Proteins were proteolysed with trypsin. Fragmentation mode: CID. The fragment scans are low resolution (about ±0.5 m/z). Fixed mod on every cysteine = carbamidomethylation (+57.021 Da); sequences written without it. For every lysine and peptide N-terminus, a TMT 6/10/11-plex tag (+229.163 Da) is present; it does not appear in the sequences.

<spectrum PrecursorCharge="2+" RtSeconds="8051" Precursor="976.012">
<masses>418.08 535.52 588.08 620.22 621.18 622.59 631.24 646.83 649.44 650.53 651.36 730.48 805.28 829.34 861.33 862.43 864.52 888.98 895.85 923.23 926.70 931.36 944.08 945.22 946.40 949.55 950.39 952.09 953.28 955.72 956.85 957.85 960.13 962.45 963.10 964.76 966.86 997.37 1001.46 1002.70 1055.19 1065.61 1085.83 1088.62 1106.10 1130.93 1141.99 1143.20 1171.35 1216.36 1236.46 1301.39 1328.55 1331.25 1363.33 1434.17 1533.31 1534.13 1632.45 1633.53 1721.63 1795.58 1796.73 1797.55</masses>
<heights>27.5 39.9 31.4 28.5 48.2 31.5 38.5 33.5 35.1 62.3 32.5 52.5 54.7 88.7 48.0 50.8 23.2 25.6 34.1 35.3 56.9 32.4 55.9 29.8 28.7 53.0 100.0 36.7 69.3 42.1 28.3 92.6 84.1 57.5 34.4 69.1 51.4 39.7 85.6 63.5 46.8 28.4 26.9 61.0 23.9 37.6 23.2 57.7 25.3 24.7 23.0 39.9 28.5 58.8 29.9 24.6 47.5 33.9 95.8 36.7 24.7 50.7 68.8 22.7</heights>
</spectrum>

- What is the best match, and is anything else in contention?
  TSVNVVGDSFGAGIVYH (high, 99%)

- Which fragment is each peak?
  418.08  y_3 or b_2
588.08  y_5
631.24  b_4
730.48  b_5
829.34  b_6
950.39  y_9
966.86  parent-H2O^2+
1001.46  b_8
1065.61  y_10
1088.62  b_9
1363.33  b_12

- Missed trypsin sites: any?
  None were missed.

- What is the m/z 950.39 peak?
  m/z 950.39 is identified as y_9, representing the last 9 residues (SFGAGIVYH), charge 1+.